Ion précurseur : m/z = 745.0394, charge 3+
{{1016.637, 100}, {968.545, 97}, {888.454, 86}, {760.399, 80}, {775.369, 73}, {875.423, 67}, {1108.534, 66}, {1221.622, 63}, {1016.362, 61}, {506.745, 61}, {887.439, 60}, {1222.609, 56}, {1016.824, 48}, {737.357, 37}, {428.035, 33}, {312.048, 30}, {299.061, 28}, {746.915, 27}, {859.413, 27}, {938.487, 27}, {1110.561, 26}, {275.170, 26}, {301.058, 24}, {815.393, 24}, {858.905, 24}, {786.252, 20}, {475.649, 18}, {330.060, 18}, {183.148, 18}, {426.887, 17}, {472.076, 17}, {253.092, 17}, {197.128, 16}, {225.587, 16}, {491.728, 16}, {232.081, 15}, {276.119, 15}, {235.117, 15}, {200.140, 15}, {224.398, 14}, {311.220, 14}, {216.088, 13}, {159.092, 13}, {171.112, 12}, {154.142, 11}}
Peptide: no peptide assigned

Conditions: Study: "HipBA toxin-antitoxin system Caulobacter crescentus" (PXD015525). Taxon: Caulobacter vibrioides NA1000. Experimental condition: strain: NA1000; material: cells; genotype: wild type; time: exponential phase; medium: PYE; extract: SCX fraction, IMAC phosphopeptide enrichment. Protein digestion was performed with trypsin. Setup: Q Exactive, HCD.